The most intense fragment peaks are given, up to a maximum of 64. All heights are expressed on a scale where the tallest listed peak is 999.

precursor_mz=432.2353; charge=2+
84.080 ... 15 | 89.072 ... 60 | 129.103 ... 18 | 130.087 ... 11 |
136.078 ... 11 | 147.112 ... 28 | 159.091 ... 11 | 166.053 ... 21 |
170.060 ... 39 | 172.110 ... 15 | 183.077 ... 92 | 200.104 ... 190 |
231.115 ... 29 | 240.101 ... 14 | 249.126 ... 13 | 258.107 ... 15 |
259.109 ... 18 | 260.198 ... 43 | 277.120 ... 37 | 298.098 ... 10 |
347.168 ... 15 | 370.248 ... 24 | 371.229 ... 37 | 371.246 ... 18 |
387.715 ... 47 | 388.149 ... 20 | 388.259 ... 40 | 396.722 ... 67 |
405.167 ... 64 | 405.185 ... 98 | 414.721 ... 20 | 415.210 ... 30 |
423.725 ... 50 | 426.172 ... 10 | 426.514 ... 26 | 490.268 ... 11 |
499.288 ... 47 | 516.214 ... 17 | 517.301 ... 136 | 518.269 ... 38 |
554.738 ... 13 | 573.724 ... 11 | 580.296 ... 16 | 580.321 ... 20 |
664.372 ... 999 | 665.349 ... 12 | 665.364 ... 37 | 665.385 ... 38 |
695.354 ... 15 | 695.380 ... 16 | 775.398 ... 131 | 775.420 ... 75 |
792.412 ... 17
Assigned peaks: 147.112 is y1 +K, 260.198 is y2 +L, 388.259 is y3 +Q, 517.301 is y4 +E, 664.372 is y5 +F, 792.412 is y6 +Q, 396.722 is y6^2, 200.104 is b2 +AQ, 347.168 is b3 +F, 129.103 is y1-18, 130.087 is y1-17, 370.248 is y3-18, 371.229 is y3-17, 499.288 is y4-18, 775.398 is y6-17, 387.715 is y6-18^2, 183.077 is b2-17, 172.110 is a2, 423.725 is precursor-17^2, 249.126 is internal FE-28, 259.109 is internal FE-18, 277.120 is internal FE, 84.080 is imm. K-17
Proposed sequence: AQFEQLK
Conf.: 0.99
Mods: none
Molecular formula: C39H62N10O12
Monoisotopic mass: 862.4549 Da
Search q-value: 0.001
Source protein: Plectin (PLEC, Q15149)
Residues: 3463-3469
Residues the ladder does not order: none

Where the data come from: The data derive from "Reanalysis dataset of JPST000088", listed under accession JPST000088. organism=Homo sapiens. Digest: trypsin. Instrument | TripleTOF 5600.